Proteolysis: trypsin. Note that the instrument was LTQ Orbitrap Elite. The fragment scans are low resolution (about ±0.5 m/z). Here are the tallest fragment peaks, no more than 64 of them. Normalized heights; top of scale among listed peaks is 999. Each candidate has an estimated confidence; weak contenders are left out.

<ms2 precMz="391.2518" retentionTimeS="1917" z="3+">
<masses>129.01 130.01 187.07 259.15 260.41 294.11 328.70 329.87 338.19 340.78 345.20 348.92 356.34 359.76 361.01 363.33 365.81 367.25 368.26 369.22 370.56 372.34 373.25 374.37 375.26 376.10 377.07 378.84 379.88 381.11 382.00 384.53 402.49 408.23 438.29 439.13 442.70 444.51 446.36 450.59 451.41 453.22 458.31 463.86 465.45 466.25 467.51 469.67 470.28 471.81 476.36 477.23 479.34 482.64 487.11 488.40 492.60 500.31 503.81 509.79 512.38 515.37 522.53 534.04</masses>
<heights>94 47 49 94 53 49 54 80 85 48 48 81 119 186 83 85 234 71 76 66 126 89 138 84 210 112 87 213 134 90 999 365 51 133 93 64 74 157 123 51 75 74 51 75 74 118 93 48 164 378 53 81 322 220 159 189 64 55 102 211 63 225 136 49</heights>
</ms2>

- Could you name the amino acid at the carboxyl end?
  K (lysine).

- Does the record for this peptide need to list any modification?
  No modifications to list.

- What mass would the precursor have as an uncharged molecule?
  First m/z − 1.00728, then × 3: 1170.734 Da.

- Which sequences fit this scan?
  - KTKEQLAILK, confident, 99%

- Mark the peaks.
  471.81: y_8(2+), 470.28: b_4-17, 373.25: y_3, 522.53: y_9(2+)